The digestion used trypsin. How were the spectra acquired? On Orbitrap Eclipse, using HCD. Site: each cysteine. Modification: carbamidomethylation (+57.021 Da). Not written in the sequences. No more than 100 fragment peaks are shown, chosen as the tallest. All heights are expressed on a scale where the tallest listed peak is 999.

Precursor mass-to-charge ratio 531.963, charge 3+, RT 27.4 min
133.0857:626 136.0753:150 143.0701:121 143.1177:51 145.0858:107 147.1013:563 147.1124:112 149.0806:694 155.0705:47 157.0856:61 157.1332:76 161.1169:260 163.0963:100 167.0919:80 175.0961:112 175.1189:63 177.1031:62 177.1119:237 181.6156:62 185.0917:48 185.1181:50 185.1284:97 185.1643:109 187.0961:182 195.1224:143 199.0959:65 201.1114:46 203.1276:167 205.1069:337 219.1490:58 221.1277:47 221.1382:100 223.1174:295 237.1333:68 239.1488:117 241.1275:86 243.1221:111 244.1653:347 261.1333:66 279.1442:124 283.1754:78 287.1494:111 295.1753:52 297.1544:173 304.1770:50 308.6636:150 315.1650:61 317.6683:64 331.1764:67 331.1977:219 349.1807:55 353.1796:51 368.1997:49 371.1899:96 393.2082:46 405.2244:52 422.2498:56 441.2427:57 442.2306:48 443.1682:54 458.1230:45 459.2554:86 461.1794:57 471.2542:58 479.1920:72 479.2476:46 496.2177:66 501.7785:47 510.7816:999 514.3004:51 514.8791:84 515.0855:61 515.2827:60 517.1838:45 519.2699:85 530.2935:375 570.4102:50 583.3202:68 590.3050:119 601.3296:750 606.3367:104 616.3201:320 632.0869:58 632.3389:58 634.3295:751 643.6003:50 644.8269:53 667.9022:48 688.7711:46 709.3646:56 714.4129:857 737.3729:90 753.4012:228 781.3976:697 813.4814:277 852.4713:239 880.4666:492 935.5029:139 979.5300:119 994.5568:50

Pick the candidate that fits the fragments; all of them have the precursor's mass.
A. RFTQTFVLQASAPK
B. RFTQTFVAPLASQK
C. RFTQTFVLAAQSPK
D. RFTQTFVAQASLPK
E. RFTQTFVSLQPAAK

Choice C (RFTQTFVLAAQSPK). Matches (b and y ions) = 11 for A, 9 for B, 15 for C, 10 for D and 10 for E.

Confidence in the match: almost certain, 99%
Peak annotations: 147.11 is y_1 | 244.17 is y_2 | 331.20 is y_3 | 459.26 is y_4 | 530.29 is y_5 | 601.33 is y_6 | 714.41 is y_7 | 813.48 is y_8 | 304.18 is b_2 | 405.22 is b_3 | 634.33 is b_5 | 317.67 is b_5^2 | 781.40 is b_6 | 880.47 is b_7 | 632.34 is b_11^2 | 441.24 is y_4-18 | 442.23 is y_4-17 | 221.13 is y_4-18^2 | 583.32 is y_6-18 | 287.15 is b_2-17 | 616.32 is b_5-18 | 308.66 is b_5-18^2 | 606.34 is a_5 | 753.40 is a_6 | 852.47 is a_7